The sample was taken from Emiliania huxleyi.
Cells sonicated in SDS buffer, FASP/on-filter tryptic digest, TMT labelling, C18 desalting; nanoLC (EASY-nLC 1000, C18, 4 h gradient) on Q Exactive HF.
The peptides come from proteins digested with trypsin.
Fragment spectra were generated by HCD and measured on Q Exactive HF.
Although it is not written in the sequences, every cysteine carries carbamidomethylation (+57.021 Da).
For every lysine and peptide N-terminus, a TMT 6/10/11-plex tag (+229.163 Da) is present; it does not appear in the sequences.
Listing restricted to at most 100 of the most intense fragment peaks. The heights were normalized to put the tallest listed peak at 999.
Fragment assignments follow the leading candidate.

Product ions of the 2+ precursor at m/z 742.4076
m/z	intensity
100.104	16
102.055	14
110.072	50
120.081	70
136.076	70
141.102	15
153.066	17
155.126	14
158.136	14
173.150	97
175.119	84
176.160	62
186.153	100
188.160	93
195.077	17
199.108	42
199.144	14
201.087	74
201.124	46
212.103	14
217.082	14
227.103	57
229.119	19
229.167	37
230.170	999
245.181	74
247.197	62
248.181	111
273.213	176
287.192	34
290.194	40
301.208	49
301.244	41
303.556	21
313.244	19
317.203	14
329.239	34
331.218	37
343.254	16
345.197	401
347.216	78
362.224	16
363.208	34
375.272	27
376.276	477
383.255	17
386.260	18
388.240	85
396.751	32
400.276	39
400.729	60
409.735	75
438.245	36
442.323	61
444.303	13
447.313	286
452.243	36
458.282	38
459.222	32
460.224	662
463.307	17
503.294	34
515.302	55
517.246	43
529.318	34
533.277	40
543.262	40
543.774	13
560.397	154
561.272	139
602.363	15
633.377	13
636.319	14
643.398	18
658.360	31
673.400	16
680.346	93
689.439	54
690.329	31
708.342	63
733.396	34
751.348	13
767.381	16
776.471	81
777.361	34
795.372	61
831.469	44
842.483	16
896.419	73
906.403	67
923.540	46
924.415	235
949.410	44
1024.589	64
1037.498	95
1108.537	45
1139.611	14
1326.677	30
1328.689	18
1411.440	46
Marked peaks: y1 at 376.28, y2 at 447.31, y3 at 560.40, y4 at 689.44, y5 at 776.47, y6 at 923.54, y7 at 1024.59, y8 at 1139.61, b1 at 345.20, b2 at 460.22, b3 at 561.27, b4 at 708.34, b5 at 795.37, b6 at 924.42, b7 at 1037.50, b8 at 1108.54, b3-H2O at 543.26, b4-H2O at 690.33, b5-H2O at 777.36, b6-H2O at 906.40, a1 at 317.20, a3 at 533.28, a4 at 680.35, a5 at 767.38, a6 at 896.42, precursor-H2O^2 at 733.40, DT internal at 217.08, imm. E at 102.06, imm. F at 120.08, intact tag at 230.17
Possible sequences:
  DDTFSELAK | almost certain, 99%
Modified residues: only the fixed ones
Calculated monoisotopic mass: 1482.7972 Da
Bonds covered: 8 of 8
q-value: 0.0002
Organism: Emiliania huxleyi
Order taken from the database: none